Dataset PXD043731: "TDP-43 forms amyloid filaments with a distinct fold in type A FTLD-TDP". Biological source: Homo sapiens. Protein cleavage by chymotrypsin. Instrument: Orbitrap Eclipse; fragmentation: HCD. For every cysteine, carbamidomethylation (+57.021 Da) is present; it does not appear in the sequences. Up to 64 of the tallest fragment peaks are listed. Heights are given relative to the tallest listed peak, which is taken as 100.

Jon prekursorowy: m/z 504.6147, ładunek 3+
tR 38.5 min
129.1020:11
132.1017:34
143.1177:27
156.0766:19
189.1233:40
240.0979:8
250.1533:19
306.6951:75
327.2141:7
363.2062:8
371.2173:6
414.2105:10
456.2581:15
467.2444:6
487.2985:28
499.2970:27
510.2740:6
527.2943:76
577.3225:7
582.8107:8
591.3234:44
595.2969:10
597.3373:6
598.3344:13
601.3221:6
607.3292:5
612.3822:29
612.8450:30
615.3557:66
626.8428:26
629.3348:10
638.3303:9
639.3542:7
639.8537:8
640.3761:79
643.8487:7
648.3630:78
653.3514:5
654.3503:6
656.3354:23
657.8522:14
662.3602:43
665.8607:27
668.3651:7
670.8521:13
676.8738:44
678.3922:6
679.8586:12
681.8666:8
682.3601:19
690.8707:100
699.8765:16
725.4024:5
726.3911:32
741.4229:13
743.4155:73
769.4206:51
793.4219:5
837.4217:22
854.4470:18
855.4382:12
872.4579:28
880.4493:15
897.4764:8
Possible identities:
1) LGREALEQQRAAGL (99%)
PTMs: none
Error: +0.5 ppm
Cleavages seen: 12 of 13
Protein: Sarcosine dehydrogenase, mitochondrial (SARDH, Q9UL12)
Annotation: {"690.8707": "b13²⁺", "640.3761": "b6", "527.2943": "b5", "743.4155": "y7", "615.3557": "y6", "769.4206": "b7", "591.3234": "b10²⁺", "662.3602": "b12²⁺", "189.1233": "y2", "132.1017": "y1", "726.3911": "y7-NH3", "612.3822": "a6", "487.2985": "y5", "872.4579": "y8", "143.1177": "a2", "499.2970": "a5", "626.8428": "b11²⁺", "682.3601": "b13-NH3²⁺", "854.4470": "y8-H2O", "699.8765": "y13²⁺", "880.4493": "b8-NH3", "456.2581": "b4", "741.4229": "a7", "598.3344": "y6-NH3", "855.4382": "y8-NH3", "414.2105": "int(GREA)", "681.8666": "b13-H2O²⁺", "897.4764": "b8", "582.8107": "b10-NH3²⁺", "327.2141": "b3", "653.3514": "b12-H2O²⁺"}